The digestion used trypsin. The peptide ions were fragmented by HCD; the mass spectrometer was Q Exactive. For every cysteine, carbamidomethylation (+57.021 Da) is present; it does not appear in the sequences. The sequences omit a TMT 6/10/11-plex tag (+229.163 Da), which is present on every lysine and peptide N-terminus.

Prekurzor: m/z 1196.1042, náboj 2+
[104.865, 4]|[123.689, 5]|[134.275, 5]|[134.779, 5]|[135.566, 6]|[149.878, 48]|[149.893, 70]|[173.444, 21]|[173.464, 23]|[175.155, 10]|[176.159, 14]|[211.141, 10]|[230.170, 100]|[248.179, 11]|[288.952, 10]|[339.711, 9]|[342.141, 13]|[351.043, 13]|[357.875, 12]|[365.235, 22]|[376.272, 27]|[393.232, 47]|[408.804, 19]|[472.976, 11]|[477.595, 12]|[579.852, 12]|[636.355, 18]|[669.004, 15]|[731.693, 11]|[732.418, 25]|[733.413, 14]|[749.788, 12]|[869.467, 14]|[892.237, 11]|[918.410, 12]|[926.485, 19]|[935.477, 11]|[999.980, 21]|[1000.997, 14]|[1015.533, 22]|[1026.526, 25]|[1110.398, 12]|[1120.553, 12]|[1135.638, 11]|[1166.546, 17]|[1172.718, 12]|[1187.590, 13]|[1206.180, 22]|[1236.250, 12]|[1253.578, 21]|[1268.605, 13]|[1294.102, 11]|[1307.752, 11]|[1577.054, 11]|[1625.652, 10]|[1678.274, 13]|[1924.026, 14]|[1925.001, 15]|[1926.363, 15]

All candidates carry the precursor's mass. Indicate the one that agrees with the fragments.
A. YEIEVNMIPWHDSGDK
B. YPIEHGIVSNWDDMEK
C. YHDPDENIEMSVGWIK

B
Totals of matched b and y ions: 4 for A, 9 for B and 3 for C.

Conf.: confident, 99%
Labelled peaks:
mz,ion
230.17,cleaved tag
365.24,a1
376.27,y1
393.23,b1
636.36,y3
732.42,b4
869.47,b5
926.49,b6
999.98,y15 2+
1166.55,y7
1187.59,precursor-NH3 2+
1253.58,y8